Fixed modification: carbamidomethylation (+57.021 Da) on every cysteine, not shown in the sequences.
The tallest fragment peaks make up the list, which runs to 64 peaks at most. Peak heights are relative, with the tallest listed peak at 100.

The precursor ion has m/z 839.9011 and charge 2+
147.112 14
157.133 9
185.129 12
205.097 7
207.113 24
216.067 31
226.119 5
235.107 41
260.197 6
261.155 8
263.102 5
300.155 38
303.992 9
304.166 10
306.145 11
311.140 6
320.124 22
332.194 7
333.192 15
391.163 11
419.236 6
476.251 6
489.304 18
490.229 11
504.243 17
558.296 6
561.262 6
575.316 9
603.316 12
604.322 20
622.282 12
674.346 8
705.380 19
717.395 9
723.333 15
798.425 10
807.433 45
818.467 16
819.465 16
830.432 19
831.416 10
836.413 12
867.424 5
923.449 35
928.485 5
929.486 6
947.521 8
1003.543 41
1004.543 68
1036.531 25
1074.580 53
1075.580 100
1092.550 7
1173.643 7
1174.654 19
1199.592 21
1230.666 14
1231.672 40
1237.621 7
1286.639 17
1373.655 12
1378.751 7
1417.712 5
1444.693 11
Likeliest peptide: YAASSYLSLTSSDWK
Match confidence: very high
Mods: none; Theoretical neutral mass: 1677.7886 Da; Error: -0.6 ppm; Share of listed intensity explained: 22%; Bond coverage: 10 of 14; Precursor neutral mass: 1677.788 Da; Residues whose order the peaks leave open: Y1-A2, S11-D13
Assignments: [(147.11, "y1"), (333.19, "y2"), (622.28, "y5"), (723.33, "y6"), (836.41, "y7"), (923.45, "y8"), (1036.53, "y9"), (1199.59, "y10"), (1373.66, "y12"), (1444.69, "y13"), (235.11, "b2"), (306.15, "b3"), (207.11, "a2")]

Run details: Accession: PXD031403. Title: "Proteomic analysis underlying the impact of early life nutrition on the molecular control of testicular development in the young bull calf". The biological material was derived from Bos taurus. The sample: material: testes parenchyma. Digestion protease: trypsin. Instrument used: Q Exactive. Fragmentation used: HCD.